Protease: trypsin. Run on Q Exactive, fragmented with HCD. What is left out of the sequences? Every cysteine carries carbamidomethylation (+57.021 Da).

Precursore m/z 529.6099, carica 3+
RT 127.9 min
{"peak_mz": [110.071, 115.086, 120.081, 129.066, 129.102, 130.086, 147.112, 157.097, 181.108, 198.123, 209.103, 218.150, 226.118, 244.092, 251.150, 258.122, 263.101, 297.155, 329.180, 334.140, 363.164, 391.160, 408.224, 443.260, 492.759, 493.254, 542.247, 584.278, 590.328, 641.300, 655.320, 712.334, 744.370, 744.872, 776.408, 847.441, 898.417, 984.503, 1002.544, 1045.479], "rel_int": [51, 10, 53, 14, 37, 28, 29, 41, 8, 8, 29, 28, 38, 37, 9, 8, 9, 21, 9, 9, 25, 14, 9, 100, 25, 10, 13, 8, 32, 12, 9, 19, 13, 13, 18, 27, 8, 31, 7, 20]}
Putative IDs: {"VGADFIHAWFPQAK": "99%"}
Formula: C77H107N19O18
Error: +2.3 ppm
Neutral mass: 1585.808 Da
Annotation: 110.071 [imm. H]; 120.081 [imm. F]; 129.066 [GA internal]; 129.102 [a2]; 130.086 [y1-NH3]; 147.112 [y1]; 157.097 [b2]; 181.108 [HA-CO internal]; 198.123 [PQ-CO internal]; 209.103 [HA internal]; 218.150 [y2]; 226.118 [PQ internal]; 244.092 [GAD internal]; 251.150 [IH internal]; 258.122 [AW internal]; 263.101 [DF internal]; 297.155 [PQA internal]; 329.180 [y3-NH3]; 334.140 [ADF internal]; 391.160 [GADF internal]; 443.260 [y4]; 492.759 [y8^2]; 542.247 [HAWF internal]; 590.328 [y5]; 712.334 [b13-NH3^2]; 744.370 [y13^2]; 744.872 [y13^2 M+1]; 776.408 [y6]; 847.441 [y7]; 984.503 [y8]